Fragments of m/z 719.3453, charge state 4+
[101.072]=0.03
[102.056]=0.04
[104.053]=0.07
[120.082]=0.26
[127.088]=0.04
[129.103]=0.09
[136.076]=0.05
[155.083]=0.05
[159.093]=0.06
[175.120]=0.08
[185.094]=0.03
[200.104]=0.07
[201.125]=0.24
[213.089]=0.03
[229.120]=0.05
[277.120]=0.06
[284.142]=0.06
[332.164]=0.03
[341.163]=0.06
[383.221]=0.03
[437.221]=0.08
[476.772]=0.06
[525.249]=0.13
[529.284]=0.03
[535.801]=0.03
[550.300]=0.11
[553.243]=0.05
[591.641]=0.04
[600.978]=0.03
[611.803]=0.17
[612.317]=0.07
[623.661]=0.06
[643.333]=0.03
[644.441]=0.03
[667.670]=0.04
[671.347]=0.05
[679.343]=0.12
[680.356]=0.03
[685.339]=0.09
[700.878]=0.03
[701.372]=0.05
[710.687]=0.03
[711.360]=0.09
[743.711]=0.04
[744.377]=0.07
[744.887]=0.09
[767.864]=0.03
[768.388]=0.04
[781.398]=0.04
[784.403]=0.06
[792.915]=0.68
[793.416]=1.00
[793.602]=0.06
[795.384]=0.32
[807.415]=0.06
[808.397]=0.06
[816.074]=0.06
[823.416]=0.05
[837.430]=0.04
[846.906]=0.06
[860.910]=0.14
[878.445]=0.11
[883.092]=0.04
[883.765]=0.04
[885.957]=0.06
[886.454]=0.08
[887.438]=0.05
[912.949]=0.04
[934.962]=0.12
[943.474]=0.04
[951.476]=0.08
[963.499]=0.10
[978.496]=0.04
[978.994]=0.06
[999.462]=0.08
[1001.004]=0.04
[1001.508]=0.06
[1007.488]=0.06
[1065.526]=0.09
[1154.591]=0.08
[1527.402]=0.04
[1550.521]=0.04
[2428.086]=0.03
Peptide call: MIIGRDHAGVGDFYGMFEAQEIFDR, 0.99
PTMs: none
Elemental formula: C128H188N34O38S2
Calculated mass: 2873.3265 Da
Share of listed intensity explained: 27%
Cleavages seen: 13 of 24
Neutral mass: 2873.352 Da
Residues whose order the peaks leave open: M1-H7, A8-G9, V10-D12, Y14-G15, F23-D24
Assignments:
101.072 imm Q
102.056 imm E
104.053 imm M
120.082 imm F
136.076 imm Y
175.120 y1+
437.221 y3+
550.300 y4+
611.803 b12++
679.343 y5+
685.339 b13++
795.384 b15++
807.415 y6+
823.416 b7+
860.910 b16++
878.445 y7+
951.476 b9+
1007.488 y8+

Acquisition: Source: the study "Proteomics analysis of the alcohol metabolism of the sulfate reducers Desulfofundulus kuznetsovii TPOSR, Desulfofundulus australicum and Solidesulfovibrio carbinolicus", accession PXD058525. The sample: material: cells; genotype: wild type; treatment: electron donor: ethanol; dose: 20 mM; medium: sulfate basal medium with cobalt and vitamin B12; time: mid-exponential phase. The proteins had been digested by trypsin. Note that the data were acquired on Orbitrap Exploris 480 with HCD fragmentation.